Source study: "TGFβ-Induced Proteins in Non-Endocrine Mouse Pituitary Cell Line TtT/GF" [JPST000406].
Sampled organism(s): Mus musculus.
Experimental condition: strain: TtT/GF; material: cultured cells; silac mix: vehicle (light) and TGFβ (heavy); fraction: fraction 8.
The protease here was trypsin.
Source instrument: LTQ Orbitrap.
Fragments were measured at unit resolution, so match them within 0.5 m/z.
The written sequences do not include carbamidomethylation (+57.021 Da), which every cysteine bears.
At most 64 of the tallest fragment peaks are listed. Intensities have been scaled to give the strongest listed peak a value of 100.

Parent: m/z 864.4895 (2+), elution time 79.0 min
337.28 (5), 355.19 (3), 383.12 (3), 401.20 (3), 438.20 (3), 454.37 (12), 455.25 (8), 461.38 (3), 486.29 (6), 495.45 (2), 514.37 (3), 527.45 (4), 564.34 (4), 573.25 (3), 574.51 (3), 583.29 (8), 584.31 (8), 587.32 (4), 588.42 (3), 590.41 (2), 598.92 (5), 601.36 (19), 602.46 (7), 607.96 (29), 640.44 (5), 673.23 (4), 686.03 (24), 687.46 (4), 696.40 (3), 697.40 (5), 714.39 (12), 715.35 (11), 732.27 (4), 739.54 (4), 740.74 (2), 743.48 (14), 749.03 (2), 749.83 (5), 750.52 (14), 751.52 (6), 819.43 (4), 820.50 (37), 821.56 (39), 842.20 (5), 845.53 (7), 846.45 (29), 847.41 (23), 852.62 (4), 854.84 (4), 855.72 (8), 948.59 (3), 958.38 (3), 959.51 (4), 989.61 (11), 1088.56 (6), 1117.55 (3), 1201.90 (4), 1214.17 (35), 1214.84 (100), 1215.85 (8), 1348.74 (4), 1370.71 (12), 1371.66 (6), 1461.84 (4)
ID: IEDGVPQHLVLFLGGK[+6.0201], 99%
Modifications: a heavy SILAC label on K16
Molecular formula: C74[13C]6H128N20O22
Theoretical neutral mass: 1726.9713 Da
Intensity explained: 43%
Bonds covered: 8 of 15
Organism: Mus musculus
Observed mass: 1726.964 Da
Order not shown by the fragments: I1-E2, G4-V5, P6-H8, L9-V10, G14-K16
What each peak is:
337.28 5 unassigned
355.19 3 unassigned
383.12 3 unassigned
401.20 3 unassigned
438.20 3 unassigned
454.37 12 unassigned
455.25 8 unassigned
461.38 3 unassigned
486.29 6 a5+
495.45 2 unassigned
514.37 3 b5+
527.45 4 y5+
564.34 4 unassigned
573.25 3 unassigned
574.51 3 unassigned
583.29 8 a6+
584.31 8 unassigned
587.32 4 unassigned
588.42 3 unassigned
590.41 2 unassigned
598.92 5 unassigned
601.36 19 b11++
602.46 7 unassigned
607.96 29 y11++
640.44 5 y6+
673.23 4 unassigned
686.03 24 y13++
687.46 4 unassigned
696.40 3 unassigned
697.40 5 unassigned
714.39 12 unassigned
715.35 11 unassigned
732.27 4 unassigned
739.54 4 unassigned
740.74 2 unassigned
743.48 14 y14++
749.03 2 unassigned
749.83 5 unassigned
750.52 14 unassigned
751.52 6 unassigned
819.43 4 unassigned
820.50 37 unassigned
821.56 39 unassigned
842.20 5 unassigned
845.53 7 unassigned
846.45 29 unassigned
847.41 23 unassigned
852.62 4 y8+
854.84 4 unassigned
855.72 8 precursor-H2O++
948.59 3 unassigned
958.38 3 unassigned
959.51 4 unassigned
989.61 11 y9+ or b9+
1088.56 6 b10+
1117.55 3 unassigned
1201.90 4 unassigned
1214.17 35 unassigned
1214.84 100 y11+
1215.85 8 y11+ M+1
1348.74 4 b12+
1370.71 12 y13+
1371.66 6 y13+ M+1
1461.84 4 b13+